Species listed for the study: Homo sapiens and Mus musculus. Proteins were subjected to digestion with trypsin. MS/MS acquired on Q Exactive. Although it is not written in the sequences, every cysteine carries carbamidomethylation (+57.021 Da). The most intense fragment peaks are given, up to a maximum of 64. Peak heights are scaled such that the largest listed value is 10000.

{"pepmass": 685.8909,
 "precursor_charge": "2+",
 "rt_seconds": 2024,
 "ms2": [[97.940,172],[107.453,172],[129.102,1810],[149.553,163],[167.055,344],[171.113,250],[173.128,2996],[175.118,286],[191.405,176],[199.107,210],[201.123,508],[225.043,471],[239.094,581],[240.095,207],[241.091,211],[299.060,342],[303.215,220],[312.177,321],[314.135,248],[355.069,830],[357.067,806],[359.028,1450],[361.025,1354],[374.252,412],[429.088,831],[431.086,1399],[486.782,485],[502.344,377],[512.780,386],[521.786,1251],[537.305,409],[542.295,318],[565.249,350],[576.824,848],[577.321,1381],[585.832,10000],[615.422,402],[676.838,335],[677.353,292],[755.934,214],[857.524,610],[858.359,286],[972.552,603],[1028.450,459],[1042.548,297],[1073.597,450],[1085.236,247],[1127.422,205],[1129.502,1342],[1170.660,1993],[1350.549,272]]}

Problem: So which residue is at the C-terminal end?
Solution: Lysine [K].

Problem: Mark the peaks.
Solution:
129.10	y1-H2O
171.11	internal PT-CO
173.13	a2
199.11	internal PT
201.12	b2
303.22	y2
314.14	internal PTD
374.25	y3
486.78	y8++
502.34	y4
537.31	y9++
576.82	y10-H2O++
577.32	y10-NH3++
585.83	y10++
615.42	y5
857.52	y7
972.55	y8
1073.60	y9
1170.66	y10

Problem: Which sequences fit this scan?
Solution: SIPTDNQIKARK
How sure: 99%
Alternatives: none